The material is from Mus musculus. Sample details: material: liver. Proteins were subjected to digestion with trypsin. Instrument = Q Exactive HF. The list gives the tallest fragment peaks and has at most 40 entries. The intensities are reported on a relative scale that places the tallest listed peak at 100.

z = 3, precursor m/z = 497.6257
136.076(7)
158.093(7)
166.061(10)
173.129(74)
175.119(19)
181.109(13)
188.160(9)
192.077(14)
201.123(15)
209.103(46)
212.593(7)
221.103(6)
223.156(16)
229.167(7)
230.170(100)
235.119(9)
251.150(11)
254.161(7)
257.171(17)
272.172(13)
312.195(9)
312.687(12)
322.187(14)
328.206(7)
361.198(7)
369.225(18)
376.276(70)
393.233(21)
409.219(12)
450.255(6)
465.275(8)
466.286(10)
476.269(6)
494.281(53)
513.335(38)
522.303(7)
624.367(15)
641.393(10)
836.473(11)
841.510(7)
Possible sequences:
  TVAHIQTVQHK(+229.16) (very high)
Intensity explained: 52% | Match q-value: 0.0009 | Protein: Long-chain specific acyl-CoA dehydrogenase, mitochondrial (Acadl, P51174) | Observed mass: 1489.855 Da
Assignments:
173.129  a2
201.123  b2
230.170  intact tag
257.171  y2++
312.687  y3-NH3++
322.187  internal-AHI
376.276  y1
409.219  b4
513.335  y2
522.303  b5
624.367  y3-NH3
641.393  y3
841.510  y5